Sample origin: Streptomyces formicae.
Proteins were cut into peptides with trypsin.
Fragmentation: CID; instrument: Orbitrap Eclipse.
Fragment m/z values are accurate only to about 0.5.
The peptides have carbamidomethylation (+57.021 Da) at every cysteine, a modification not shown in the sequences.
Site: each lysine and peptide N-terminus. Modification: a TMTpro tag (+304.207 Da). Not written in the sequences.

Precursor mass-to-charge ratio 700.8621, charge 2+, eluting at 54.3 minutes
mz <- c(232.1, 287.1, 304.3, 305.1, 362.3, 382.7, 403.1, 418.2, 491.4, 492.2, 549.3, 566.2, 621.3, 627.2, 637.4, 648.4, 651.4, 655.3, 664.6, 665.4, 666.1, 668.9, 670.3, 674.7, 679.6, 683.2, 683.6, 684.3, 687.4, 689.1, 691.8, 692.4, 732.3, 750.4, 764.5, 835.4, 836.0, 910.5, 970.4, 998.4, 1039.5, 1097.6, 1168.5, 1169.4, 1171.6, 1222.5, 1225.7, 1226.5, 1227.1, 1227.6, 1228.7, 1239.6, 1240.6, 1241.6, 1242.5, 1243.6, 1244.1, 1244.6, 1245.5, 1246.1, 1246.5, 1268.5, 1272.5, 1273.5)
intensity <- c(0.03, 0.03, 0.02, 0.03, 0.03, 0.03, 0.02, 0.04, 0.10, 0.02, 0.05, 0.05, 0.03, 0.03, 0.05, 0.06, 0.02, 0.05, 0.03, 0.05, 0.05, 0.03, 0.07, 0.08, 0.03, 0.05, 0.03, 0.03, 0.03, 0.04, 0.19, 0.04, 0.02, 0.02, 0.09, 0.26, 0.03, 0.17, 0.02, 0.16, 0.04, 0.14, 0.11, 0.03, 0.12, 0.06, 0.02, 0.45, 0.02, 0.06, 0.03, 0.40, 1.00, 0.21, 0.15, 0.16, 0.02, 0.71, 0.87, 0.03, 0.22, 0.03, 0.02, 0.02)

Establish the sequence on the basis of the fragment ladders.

Given a precursor m/z of 700.8621 and a charge of 2+, the neutral mass equals 1399.710 Da.

y ladder (C-terminus first), start = water + proton (19.018):
y2 304.3: +285.3 = a gap that could be E + R, or V + W
y3 403.1: +98.8 = V
y4 566.2: +163.1 = Y
y5 637.4: +71.2 = A
y6 750.4: +113.0 = L/I
y7 910.5: +160.1 = C(+57.02)
y8 1039.5: +129.0 = E
MH+ exceeds the last y ion by 361.2, corresponding to G with the terminal +304.21

b fragments, read from the N-terminus, starting with one proton (1.007):
b1 362.3: +361.3 = G with the terminal +304.21
b2 491.4: +129.1 = E
b3 651.4: +160.0 = C(+57.02)
b4 764.5: +113.1 = L/I
b5 835.4: +70.9 = A
b6 998.4: +163.0 = Y
b7 1097.6: +99.2 = V
b8 1226.5: +128.9 = E
Taking water and the last b ion from MH+ leaves 156.2 = R

Spectrum assigned to GECLAYVER (calc. 1399.709 Da). The masses do not tell L from I, so that choice is not read from the ladders.

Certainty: almost certain, 99%
Annotated peaks: 304.3 y2 | 403.1 y3 | 566.2 y4 | 637.4 y5 | 750.4 y6 | 910.5 y7 | 1039.5 y8 | 362.3 b1 | 491.4 b2 | 651.4 b3 | 764.5 b4 | 835.4 b5 | 998.4 b6 | 1097.6 b7 | 1226.5 b8 | 287.1 y2-NH3 | 549.3 y4-NH3 | 732.3 y6-H2O | 691.8 precursor-H2O^2 | 492.2 b2 M+1